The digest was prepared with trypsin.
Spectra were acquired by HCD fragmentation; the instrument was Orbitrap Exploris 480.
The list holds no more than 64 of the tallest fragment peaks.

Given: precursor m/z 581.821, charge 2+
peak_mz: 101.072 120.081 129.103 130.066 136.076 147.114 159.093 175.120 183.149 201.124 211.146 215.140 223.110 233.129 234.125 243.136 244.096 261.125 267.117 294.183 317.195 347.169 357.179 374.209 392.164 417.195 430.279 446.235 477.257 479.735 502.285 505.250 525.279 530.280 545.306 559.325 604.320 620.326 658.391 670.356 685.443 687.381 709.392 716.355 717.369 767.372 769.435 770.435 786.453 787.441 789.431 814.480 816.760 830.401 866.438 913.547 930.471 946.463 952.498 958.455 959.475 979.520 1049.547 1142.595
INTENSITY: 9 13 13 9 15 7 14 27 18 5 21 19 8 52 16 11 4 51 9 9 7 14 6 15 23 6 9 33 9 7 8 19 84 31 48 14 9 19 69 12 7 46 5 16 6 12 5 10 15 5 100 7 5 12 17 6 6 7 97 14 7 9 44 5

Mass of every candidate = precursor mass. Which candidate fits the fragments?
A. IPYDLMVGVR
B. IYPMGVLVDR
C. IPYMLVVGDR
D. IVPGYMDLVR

Candidate C: IPYMLVVGDR.

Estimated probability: 99%
Annotation: 136.08: imm(Y), 175.12: y1, 183.15: a2, 211.15: b2, 233.13: int(PY-CO), 261.13: int(PY), 347.17: y3, 374.21: b3, 392.16: int(PYM), 446.24: y4, 477.26: a4, 505.25: b4, 525.28: y9++, 545.31: y5, 604.32: int(PYMLV), 658.39: y6, 789.43: y7, 952.50: y8, 1049.55: y9